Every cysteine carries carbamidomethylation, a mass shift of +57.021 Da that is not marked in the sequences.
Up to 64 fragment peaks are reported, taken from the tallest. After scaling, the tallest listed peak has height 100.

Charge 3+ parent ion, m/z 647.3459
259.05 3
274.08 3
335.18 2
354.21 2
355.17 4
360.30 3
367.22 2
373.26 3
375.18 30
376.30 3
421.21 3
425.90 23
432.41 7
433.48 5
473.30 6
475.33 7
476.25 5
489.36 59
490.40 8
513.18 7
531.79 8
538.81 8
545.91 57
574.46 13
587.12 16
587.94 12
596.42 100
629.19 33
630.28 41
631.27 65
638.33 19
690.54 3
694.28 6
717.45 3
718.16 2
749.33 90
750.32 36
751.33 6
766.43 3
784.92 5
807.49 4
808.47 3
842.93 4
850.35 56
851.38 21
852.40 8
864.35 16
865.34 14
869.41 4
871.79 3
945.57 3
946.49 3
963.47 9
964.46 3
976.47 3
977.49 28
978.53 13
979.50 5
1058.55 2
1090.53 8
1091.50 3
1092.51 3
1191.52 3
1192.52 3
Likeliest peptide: (+26)-AGAKPDQIGIITPYEGQR (80%)
Precursor neutral mass: 1939.016 Da
Peaks accounted for:
b12++ 596.42
y6+ 749.33
b10++ 489.36
b11++ 545.91
y7+ 850.35
y6+ iso1 750.32
y6++ 375.18
b10+ 977.49
y7++ 425.90
y7+ iso1 851.38
b9+ 864.35
b10+ iso1 978.53
y8+ 963.47
y9++ 538.81
b11+ 1090.53
b7+ 694.28
b8+ 807.49
y8+ iso1 964.46
b11+ iso1 1091.50
y3+ 360.30
b4+ 354.21
y9-H2O+ 1058.55

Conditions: Organism: Homo sapiens. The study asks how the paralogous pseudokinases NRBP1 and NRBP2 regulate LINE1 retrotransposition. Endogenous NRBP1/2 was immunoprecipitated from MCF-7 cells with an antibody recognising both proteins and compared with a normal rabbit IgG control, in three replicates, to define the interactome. The sample: strain: MCF-7; material: cells; extract: immunoprecipitate, in-gel trypsin digest. For digestion, trypsin was used. MS2 resolution: low (0.5 m/z tolerance).